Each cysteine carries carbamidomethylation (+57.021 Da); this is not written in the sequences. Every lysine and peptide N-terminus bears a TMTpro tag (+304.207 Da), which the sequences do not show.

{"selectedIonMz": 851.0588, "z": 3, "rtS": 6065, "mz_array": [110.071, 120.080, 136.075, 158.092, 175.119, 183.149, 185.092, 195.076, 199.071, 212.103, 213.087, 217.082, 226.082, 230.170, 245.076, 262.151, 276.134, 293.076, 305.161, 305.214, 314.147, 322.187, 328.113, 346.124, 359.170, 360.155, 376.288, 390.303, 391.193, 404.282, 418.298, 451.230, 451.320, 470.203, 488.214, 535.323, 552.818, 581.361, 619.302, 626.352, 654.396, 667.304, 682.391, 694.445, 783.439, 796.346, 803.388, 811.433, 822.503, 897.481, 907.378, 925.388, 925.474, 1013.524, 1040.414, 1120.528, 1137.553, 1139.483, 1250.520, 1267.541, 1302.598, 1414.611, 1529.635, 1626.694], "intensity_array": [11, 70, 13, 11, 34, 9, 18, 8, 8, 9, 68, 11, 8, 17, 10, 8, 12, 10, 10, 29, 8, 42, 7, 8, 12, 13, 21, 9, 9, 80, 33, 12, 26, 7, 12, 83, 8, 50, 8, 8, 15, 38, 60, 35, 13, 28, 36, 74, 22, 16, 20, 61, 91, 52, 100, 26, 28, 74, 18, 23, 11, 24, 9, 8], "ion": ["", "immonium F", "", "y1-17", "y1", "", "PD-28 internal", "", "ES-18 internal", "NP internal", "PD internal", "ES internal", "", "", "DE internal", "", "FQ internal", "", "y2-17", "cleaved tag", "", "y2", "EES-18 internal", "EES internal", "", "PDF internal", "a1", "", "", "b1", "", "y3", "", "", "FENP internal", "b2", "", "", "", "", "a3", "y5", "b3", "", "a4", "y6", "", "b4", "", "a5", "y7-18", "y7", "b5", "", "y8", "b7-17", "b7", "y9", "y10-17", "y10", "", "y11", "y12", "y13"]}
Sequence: VMFENPDFQVDEESEEFR
Match confidence: 99%
PTMs: only the fixed ones; Precursor mass error: +0.0 ppm; Cleavages seen: 16 of 17; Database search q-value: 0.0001; Protein match: Nucleolar protein 10 (Nol10, Q5RJG1); Taxon: Mus musculus; Precursor neutral mass: 2550.155 Da; Stretches of unproven order: S14-E15

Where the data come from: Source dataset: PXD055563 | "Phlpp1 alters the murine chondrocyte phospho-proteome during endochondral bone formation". Taxonomy: Mus musculus. Conditions of this sample: material: chondrocytes; extract: total protein (unenriched); fraction: 04. The protein sample was treated with trypsin for digestion. Which instrument? Orbitrap Fusion Lumos.